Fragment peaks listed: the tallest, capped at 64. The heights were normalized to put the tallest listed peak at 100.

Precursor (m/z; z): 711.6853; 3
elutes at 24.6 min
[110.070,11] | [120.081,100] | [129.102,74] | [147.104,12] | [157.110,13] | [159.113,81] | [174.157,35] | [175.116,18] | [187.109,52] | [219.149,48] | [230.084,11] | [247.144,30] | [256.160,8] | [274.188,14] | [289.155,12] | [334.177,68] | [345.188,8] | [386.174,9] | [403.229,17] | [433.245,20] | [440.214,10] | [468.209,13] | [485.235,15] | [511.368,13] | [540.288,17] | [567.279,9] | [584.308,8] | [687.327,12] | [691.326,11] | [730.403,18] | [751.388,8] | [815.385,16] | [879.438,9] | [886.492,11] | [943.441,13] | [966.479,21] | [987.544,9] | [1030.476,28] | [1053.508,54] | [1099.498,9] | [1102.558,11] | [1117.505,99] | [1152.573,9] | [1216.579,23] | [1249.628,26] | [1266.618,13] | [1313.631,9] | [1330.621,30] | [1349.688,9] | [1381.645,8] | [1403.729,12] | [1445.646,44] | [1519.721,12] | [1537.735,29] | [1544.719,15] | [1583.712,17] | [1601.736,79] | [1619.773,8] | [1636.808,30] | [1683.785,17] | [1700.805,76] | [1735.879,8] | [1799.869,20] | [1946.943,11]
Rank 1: SVFVVGVDNVSSQQM[+15.9949]HEVR
ID confidence: 99%
Other candidates: -
Modified residues: oxidation on M15
Chemical formula: C90H145N27O31S
Monoisotopic mass: 2132.0321 Da
Error: +0.9 ppm
Bonds covered: 16 of 18
Precursor neutral mass: 2132.034 Da
Stretches of unproven order: S1-V2, V18-R19
Ions assigned:
ion	m/z
imm H	110.070
imm F	120.081
y1-18	157.110
a2	159.113
b2	187.109
internal-VF-28	219.149
internal-VF	247.144
y2	274.188
b3	334.177
y3	403.229
b4	433.245
y4	540.288
y5	687.327
y6-64	751.388
y6	815.385
y7-64	879.438
y7	943.441
y8-64	966.479
y8	1030.476
y9-64	1053.508
y9-18	1099.498
y9	1117.505
y10-64	1152.573
y10	1216.579
y11-64	1266.618
y11	1330.621
y12-64	1381.645
y12	1445.646
y14-64	1537.735
y13	1544.719
y14-18	1583.712
y14	1601.736
y15-64	1636.808
y15-17	1683.785
y15	1700.805
y16-64	1735.879
y16	1799.869
y17	1946.943
Probable second peptide in the scan: ATFDTGVHAVTFR (2+, m/z 711.36): y6 730.403, y8 886.492, y9 987.544, y11 1249.628

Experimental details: Digestion was done with trypsin.